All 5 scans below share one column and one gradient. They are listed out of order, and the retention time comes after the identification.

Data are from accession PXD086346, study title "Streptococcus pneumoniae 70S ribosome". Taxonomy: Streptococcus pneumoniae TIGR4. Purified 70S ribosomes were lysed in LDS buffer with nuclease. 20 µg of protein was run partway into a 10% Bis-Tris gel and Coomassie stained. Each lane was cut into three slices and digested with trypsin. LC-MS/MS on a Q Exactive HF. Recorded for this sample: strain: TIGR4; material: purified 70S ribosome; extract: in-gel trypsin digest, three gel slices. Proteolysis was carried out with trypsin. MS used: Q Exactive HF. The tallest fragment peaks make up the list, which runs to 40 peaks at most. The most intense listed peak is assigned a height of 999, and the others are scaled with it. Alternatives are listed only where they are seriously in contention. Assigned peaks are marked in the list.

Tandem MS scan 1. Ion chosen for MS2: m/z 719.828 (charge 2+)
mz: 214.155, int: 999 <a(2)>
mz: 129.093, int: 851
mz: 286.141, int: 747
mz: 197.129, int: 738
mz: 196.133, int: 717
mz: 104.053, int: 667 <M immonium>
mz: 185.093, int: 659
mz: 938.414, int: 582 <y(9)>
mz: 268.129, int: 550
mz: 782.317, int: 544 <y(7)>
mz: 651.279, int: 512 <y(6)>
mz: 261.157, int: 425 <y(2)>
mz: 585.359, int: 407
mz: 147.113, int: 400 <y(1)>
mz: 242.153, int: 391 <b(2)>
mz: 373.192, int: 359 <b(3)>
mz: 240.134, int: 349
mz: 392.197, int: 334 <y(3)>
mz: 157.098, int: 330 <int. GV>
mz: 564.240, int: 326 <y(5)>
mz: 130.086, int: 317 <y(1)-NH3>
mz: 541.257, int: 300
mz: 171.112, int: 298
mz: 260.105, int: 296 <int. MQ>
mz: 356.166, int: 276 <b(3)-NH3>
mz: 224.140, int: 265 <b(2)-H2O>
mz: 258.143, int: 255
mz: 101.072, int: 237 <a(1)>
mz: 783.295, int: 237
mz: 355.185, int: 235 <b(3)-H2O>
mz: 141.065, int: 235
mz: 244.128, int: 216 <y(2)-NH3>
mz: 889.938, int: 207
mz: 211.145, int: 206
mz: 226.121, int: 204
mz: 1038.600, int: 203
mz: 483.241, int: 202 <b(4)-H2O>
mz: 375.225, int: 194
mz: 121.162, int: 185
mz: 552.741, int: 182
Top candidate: QLMQGVMSGDMNK
Match probability: 0.99
RT: 55.0 min

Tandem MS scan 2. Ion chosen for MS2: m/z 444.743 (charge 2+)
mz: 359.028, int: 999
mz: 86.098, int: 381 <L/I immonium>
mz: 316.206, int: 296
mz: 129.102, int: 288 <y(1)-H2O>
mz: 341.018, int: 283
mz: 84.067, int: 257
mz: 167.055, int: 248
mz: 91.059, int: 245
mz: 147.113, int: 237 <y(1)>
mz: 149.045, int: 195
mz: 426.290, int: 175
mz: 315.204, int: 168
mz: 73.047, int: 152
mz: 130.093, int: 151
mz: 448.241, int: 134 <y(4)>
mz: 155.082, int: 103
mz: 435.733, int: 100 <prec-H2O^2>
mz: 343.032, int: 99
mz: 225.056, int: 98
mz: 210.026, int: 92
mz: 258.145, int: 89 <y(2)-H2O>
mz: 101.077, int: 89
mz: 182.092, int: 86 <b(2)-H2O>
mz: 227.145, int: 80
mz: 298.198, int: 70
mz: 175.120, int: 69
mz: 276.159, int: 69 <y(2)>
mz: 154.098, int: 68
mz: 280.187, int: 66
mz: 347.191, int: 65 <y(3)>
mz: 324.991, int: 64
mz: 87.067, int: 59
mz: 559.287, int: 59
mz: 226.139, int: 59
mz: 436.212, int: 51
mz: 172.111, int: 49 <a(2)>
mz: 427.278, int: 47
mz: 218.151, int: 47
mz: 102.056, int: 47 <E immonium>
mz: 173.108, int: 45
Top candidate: QALQTAEK
Match probability: 0.99
RT: 14.7 min

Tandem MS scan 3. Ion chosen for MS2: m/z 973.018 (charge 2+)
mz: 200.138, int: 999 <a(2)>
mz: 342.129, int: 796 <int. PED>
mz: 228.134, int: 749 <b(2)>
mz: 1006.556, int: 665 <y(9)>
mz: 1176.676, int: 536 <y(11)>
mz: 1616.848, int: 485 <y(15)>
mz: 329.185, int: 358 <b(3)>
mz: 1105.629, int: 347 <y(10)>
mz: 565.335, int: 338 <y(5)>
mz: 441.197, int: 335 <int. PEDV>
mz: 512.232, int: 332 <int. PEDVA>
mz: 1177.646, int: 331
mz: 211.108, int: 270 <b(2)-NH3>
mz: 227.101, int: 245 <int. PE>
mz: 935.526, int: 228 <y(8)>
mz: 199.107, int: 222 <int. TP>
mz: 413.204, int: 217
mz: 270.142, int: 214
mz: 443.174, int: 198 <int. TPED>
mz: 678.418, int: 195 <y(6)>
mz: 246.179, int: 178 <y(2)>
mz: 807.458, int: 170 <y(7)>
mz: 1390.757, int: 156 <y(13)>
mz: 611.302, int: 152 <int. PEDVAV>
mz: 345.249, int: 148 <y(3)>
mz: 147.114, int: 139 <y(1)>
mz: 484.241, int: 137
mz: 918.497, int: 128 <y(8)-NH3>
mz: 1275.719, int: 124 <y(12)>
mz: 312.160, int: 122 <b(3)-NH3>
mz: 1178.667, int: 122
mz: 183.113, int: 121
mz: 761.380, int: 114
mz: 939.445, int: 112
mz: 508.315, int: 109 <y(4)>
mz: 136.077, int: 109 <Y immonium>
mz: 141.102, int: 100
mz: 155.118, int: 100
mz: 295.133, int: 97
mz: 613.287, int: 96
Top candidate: NITPEDVAVAQELGYVVK
Match probability: 0.99
RT: 78.8 min

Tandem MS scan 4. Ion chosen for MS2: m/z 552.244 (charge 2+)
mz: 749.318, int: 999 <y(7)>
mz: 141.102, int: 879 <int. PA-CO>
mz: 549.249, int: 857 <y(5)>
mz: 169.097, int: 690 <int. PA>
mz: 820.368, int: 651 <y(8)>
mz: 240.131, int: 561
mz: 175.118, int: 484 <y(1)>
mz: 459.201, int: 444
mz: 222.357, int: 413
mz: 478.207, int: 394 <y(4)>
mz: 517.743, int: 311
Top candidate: GEPAAEAGMDR
Match probability: 0.99
RT: 29.0 min

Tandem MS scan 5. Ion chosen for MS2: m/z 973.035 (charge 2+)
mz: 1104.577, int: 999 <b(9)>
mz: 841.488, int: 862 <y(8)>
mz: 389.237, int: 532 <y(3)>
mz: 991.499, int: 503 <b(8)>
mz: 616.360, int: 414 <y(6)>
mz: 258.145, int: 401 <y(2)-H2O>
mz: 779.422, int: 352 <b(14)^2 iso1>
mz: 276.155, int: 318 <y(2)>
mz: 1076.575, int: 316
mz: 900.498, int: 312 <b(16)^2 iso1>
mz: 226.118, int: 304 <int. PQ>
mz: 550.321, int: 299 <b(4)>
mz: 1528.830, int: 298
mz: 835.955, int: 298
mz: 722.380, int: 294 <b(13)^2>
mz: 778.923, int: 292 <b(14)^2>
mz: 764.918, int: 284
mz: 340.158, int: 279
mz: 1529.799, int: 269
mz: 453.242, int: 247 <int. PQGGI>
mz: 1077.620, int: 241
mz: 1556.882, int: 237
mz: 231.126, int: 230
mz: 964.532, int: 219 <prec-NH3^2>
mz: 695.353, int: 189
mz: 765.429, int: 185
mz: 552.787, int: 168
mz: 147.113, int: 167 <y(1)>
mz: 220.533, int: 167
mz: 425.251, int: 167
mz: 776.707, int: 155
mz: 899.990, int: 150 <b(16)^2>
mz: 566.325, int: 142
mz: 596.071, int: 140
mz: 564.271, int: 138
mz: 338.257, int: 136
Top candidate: KHQRPTNELPQGGIIEK
Match probability: 0.99
RT: 44.4 min